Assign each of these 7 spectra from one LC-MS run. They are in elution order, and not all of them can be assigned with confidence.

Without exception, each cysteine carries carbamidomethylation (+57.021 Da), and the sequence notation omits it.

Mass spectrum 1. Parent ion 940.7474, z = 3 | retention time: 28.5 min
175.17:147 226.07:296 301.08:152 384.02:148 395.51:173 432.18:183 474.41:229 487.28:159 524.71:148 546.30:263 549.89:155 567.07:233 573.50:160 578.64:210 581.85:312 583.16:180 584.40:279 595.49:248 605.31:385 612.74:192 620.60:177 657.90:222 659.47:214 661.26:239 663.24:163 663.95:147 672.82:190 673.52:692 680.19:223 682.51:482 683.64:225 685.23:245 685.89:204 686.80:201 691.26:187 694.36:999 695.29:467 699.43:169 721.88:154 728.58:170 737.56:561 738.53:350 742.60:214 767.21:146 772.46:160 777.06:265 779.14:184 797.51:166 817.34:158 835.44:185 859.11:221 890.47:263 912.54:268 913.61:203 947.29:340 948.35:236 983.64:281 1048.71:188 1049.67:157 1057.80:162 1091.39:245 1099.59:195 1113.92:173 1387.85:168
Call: SGTADSTGPNDAGSGASPGAAGSGPTSGDK(+43.01)SR 35%
Precursor neutral mass: 2819.220 Da
Annotated peaks:
ion	m/z
y1	175.17
b5	432.18
y9^2+	474.41
y11^2+	546.30
y12^2+	581.85
y20^3+	583.16
y5	605.31
b16^2+	673.52
y15^2+	694.36
y16^2+	737.56
y28^3+	835.44
y29^3+	859.11
y8	890.47
y9	947.29
y9 isotope	948.35
y11	1091.39
b27-H2O^2+	1099.59
y15	1387.85

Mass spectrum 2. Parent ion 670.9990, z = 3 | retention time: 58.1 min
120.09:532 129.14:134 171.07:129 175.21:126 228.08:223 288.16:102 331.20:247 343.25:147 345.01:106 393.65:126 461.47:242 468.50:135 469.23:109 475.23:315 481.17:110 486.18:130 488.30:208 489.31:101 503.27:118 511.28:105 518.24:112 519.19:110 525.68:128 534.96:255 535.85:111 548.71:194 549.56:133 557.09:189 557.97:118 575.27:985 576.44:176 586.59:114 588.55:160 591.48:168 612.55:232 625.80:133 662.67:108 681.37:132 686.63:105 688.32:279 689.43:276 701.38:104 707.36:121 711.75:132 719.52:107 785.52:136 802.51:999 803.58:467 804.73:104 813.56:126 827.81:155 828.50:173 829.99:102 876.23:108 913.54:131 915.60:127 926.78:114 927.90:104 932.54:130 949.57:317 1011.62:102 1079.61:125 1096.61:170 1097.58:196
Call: FGGKLN(+0.98)GCGGFINISQNAR 90%
Theoretical neutral mass: 2009.9741 Da
Cleavages seen: 9 of 18
Precursor neutral mass: 2009.975 Da
Annotated peaks:
ion	m/z
imm F	120.09
y1	175.21
y3-NH3	343.25
b10^2+	475.23
y4	488.30
b5	503.27
b11^2+	548.71
y5	575.27
y5 isotope	576.44
b13^2+	662.67
y6	688.32
y7	802.51
y7 isotope	803.58
y8	915.60
y18^2+	932.54
b10	949.57
b11	1096.61

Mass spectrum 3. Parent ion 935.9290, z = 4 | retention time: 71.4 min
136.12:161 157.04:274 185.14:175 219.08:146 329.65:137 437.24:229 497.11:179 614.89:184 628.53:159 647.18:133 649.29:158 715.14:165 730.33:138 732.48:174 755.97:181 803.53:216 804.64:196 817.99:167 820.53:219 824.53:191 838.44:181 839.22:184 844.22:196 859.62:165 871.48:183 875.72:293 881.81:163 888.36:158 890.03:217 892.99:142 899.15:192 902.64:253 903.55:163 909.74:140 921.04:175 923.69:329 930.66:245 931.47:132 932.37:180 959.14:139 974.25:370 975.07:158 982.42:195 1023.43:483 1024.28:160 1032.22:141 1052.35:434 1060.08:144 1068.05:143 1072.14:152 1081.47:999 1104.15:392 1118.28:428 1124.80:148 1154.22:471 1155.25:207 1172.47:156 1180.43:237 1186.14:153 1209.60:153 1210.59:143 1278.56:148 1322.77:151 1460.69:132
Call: IAGEQ(+0.98)SSFDYATYTACEPCKDHPETPPLWQIK 20%; or IAGEQSSFDYATYTACEPCKDHPETPPLWQ(+0.98)IK 5%; or IAGEQSSFDYATYTACEPCKDHPETPPLWQIK at M+1 5%
Precursor neutral mass: 3739.687 Da
Annotated peaks under the best match:
ion	m/z
imm Y	136.12
a2	157.04
b2	185.14
y22^3+ or y7	881.81
y15^2+	923.69
y24^3+	974.25
y8	982.42
y25^3+	1023.43
y26^3+	1052.35
y17^2+ or b19-H2O^2+	1068.05
y27^3+ or b10-H2O	1081.47
y19^2+	1154.22
y12 or y24^2+	1460.69

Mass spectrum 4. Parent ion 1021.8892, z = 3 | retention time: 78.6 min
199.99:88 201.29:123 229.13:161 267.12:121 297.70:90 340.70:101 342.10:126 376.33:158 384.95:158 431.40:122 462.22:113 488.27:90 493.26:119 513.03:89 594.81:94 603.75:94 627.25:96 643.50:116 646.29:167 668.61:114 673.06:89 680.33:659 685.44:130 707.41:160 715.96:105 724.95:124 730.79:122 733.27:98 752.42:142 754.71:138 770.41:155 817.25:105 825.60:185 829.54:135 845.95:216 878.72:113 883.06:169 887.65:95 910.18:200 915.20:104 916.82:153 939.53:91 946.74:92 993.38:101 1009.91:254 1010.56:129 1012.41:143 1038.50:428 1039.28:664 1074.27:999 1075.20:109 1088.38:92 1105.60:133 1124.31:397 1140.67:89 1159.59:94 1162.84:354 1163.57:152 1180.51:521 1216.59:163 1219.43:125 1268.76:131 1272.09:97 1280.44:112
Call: VEIYQALVAGGAVTVTEAKPENAAPPPITR at M+1 80%; or VEIYQALVAGGAVTVTEAKPEN(+0.98)AAPPPITR 10%
Precursor neutral mass: 3062.646 Da (M+1 peak)
Annotated peaks under the best match:
ion	m/z
a2	201.29
b2	229.13
b3	342.10
y7^2+	376.33
y6	680.33
y16^2+	845.95
y21^2+	1038.50
y22^2+	1074.27
y11	1162.84
y24^2+	1180.51

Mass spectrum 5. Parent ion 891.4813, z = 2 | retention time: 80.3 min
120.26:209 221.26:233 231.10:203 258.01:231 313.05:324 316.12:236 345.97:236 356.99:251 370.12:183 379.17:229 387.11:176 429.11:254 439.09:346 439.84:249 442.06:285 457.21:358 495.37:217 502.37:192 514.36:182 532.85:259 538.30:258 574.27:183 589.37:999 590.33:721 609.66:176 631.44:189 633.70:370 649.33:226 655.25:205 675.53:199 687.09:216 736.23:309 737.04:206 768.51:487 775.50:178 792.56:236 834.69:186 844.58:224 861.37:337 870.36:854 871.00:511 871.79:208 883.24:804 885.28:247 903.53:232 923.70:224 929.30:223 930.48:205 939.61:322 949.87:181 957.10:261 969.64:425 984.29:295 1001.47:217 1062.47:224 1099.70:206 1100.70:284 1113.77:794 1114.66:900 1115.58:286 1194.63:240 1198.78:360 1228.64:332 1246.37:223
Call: (+43.01)-GPDGSVLPLKADPVAFR 85%
Theoretical neutral mass: 1780.9472 Da
Cleavages seen: 7 of 16
Precursor neutral mass: 1780.948 Da
Annotated peaks:
ion	m/z
imm F	120.26
b3	313.05
b4	370.12
a5	429.11
b5-H2O	439.09
b5	457.21
b6-H2O	538.30
y5	589.37
y7	775.50
y8	903.53
y10	1113.77

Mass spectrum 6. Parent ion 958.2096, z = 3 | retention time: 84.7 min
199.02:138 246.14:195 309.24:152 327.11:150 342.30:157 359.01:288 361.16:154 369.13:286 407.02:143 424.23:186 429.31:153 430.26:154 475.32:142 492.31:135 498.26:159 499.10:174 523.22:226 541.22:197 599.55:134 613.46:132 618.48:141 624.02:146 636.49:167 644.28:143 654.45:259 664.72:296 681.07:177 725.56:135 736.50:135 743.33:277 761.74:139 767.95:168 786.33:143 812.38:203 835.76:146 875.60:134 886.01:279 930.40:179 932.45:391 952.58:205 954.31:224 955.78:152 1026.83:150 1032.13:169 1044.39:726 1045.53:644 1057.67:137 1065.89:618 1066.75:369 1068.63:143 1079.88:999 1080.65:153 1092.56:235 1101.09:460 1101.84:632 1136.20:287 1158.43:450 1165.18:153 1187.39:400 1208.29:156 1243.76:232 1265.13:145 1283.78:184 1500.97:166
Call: VGSTLTIAPYVVK(+43.01)DKVIIGSSGAELGVR 30%; or VGSTLTIAPYVVKDK(+43.01)VIIGSSGAELGVR 10%
Precursor neutral mass: 2871.607 Da
Annotated peaks under the best match:
ion	m/z
b4-H2O	327.11
a5	430.26
y11^2+	523.22
b6-H2O	541.22
y6	644.28
b8	743.33
y9	875.60
y17^2+	886.01
y10	932.45
y20^2+	1065.89
y21^2+	1101.09
y12	1158.43
y23^2+	1208.29
y24^2+	1265.13
y15	1500.97

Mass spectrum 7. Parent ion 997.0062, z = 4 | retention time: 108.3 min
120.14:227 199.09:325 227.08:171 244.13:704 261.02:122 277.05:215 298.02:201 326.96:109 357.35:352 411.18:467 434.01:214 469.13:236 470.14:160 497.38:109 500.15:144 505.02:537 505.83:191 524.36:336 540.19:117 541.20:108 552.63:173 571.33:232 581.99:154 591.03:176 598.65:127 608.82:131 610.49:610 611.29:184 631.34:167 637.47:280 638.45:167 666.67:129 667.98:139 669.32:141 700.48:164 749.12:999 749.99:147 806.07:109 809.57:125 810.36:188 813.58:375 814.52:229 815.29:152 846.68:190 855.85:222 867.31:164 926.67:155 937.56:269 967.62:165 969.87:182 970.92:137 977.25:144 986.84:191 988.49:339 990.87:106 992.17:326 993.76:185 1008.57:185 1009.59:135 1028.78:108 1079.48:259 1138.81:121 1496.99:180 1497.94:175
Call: LIPAELPTAEGAAATGAGSDAAM(+15.99)EFEPNEETILETLLPK at M+1 45%; or LIPAELPTAEGASATGAGSDAAMEFEPNEETILETLLPK at M+1 40%
Precursor neutral mass: 3983.996 Da (M+1 peak)
Annotated peaks under the best match:
ion	m/z
imm F	120.14
a2	199.09
y2	244.13
y3	357.35
b5	524.36
y5	571.33
b6	637.47
y6	700.48
y13^2+	749.12
y7	813.58
y7 isotope	814.52
y8	926.67
p-H2O^4+	992.17
y13	1496.99
y13 isotope	1497.94

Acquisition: Species sampled: Methylorubrum extorquens PA1. The sample: strain: PA1; material: bacterial cells. Digestion of the proteins employed trypsin. Fragmentation by HCD; spectra measured on Orbitrap Fusion. Expect fragment mass errors of up to 0.5 m/z.